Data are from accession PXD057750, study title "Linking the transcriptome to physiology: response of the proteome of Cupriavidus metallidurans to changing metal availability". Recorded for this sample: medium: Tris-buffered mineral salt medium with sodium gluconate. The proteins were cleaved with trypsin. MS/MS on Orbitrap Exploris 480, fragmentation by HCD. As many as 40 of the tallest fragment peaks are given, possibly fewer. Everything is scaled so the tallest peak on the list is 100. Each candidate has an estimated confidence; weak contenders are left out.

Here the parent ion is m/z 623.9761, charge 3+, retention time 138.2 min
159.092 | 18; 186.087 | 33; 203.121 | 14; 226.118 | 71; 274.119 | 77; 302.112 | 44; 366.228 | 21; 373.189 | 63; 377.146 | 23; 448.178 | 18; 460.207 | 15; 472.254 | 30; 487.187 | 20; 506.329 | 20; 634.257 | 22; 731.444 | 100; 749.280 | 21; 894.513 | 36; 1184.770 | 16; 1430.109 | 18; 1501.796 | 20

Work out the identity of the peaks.
506.329 = y4; 731.444 = y6; 366.228 = y6²⁺; 894.513 = y7; 302.112 = b2; 487.187 = b4; 634.257 = b5; 749.280 = b6; 274.119 = a2; 186.087 = internal-AN; 226.118 = internal-PQ; 377.146 = internal-NFD; 448.178 = internal-ANFD; 472.254 = internal-PQFV; 159.092 = immonium W

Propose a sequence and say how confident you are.
DWANFDVQYPQFVLK (99%)